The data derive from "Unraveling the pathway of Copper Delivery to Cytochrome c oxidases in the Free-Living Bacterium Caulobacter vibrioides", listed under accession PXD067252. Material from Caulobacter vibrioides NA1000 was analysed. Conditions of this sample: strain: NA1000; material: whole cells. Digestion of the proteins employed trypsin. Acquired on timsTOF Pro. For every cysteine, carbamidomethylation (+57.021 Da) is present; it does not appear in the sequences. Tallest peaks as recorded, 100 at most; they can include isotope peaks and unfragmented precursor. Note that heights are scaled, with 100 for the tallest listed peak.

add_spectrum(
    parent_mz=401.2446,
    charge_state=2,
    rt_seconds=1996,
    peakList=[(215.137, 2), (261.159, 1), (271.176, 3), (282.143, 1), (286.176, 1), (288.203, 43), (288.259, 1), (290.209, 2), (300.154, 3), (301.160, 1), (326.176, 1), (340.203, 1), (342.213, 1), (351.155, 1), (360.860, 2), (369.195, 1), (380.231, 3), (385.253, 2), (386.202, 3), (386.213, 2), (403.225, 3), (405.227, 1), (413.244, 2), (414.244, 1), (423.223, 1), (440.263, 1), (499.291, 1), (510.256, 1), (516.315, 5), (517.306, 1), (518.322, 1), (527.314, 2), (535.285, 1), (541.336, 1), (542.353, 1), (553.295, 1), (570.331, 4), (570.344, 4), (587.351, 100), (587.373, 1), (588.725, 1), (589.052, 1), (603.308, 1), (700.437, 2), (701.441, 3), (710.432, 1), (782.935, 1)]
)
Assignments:
b2: 215.137
y2-NH3: 271.176
b3: 286.176
y2: 288.203
int(ALD): 300.154
int(ALD) iso1: 301.160
y6-NH3++: 342.213
y3-NH3: 386.202
y3: 403.225
y4-NH3: 499.291
y4: 516.315
y5-NH3: 570.331
y5: 587.351
y6: 700.437
Possible identities:
1. TIALDLR [0.99]
Mods: none
Molecular formula: C35H64N10O11
Monoisotopic mass: 800.4756 Da
Precursor mass error: -1.2 ppm
Cleavages seen: 5 of 6
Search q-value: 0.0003
From protein: Autotransporter protein (CCNA_00290, A0A0H3C5K7)
Position in protein: 506-512
Species: Caulobacter vibrioides
Order not fixed by the main ion series: L6-R7